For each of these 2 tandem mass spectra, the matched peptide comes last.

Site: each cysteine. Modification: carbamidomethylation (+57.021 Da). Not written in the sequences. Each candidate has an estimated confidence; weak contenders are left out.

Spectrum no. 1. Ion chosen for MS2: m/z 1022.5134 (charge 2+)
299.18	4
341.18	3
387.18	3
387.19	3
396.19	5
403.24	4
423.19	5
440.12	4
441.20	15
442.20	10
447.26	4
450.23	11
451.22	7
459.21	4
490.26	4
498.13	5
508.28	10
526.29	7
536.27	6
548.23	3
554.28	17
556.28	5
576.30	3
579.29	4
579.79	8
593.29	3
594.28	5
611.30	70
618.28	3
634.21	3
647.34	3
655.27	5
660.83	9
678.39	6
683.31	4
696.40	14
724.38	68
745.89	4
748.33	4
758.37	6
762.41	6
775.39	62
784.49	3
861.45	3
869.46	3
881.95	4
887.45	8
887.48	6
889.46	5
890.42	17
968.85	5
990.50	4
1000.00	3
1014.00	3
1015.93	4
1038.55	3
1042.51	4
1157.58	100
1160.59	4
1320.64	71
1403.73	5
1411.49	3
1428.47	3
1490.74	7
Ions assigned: 1157.58 is y11, 1320.64 is y12, 611.30 is b6, 724.38 is b7, 775.39 is y7, 554.28 is b5, 890.42 is y8, 441.20 is b4, 696.40 is a7, 450.23 is y4, 660.83 is y12++, 887.45 is b8, 1490.74 is y14, 526.29 is a5, 536.27 is b5-H2O, 758.37 is y7-NH3, 423.19 is b4-H2O, 594.28 is b6-NH3, 1042.51 is y10-H2O, 579.29 is y11++, 745.89 is y14++, 447.26 is int. LGIY, 1014.00 is precursor-NH3++, 593.29 is b6-H2O, 548.23 is y5-NH3
Suggested sequence: [-17.0265]-QISELGIYPAVDPLDSTSR
Confidence: 0.90

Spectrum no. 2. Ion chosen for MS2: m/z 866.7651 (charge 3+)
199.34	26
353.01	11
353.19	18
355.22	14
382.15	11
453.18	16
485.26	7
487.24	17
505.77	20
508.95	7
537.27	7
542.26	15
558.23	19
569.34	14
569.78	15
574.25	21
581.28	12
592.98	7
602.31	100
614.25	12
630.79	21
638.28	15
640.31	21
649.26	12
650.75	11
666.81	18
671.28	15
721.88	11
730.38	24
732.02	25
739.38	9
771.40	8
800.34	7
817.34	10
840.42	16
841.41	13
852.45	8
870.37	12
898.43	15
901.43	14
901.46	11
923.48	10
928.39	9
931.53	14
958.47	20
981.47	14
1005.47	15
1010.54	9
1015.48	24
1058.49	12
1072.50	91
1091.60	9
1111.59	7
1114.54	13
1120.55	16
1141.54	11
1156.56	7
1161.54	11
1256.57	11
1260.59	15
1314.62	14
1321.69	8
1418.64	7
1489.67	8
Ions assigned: 602.31 is y6, 1072.50 is y14, 730.38 is y8, 1015.48 is y13, 630.79 is y16++, 958.47 is y12, 840.42 is b11, 1260.59 is y16, 901.43 is y11, 1114.54 is y29++, 1141.54 is y15-H2O, 1010.54 is b13, 1091.60 is b14-H2O, 1489.67 is y19, 1418.64 is y18
Suggested sequence: LASVPSGGGGGVAVASATSGGGGGGGAPAAESK
Confidence: 0.90

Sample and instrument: The biological source of the sample is Arabidopsis thaliana. Digest: trypsin. Recorded on timsTOF Pro 2.